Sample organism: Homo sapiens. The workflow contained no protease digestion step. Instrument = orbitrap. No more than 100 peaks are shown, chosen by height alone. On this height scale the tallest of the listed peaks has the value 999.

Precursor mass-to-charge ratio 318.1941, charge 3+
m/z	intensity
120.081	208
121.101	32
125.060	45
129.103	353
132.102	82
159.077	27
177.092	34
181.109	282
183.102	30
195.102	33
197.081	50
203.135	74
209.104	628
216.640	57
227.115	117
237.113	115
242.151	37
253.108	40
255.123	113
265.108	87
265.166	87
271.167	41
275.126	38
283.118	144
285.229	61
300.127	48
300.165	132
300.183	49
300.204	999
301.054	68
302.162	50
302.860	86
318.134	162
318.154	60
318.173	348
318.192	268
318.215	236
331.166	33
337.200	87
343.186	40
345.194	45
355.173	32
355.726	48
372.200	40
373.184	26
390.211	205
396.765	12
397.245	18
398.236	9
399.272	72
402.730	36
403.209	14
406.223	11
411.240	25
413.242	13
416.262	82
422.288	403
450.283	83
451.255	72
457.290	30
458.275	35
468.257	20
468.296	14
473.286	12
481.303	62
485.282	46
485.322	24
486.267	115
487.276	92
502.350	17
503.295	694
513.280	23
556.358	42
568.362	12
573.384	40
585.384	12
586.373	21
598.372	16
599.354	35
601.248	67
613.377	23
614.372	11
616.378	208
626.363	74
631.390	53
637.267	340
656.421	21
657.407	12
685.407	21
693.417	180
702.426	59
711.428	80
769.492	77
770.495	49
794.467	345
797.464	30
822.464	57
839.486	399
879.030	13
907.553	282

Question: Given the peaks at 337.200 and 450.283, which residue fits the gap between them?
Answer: Gap 113.083: leucine or isoleucine (L/I), residue mass 113.084.

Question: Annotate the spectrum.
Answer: 503.295 = y4, 209.104 = b2, 422.288 = a4, 181.109 = a2, 318.192 = precursor^3, 616.378 = y5, 693.417 = b6, 486.267 = y4-17, 337.200 = b3, 450.283 = b4, 416.262 = y3, 132.102 = y1, 216.640 = b4-18^2, 300.183 = y5-17^2, 485.282 = y4-18, 372.200 = int SRQ, 242.151 = y2-18, 402.730 = b7-17^2, 599.354 = y5-17, 411.240 = b7^2, 485.322 = int KLSR, 598.372 = y5-18

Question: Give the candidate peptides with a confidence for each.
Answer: HAKLSRQL - 99%

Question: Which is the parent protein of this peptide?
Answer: Breast cancer anti-estrogen resistance protein 1 (BCAR1, P56945), residues 538 to 545.

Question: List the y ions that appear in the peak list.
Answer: y1, y3, y4 and y5.

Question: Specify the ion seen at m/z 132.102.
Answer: m/z 132.102 is labelled y1, which refers to the last residue (L), charge 1+.

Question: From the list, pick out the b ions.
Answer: b2, b3, b4, b6 and b7.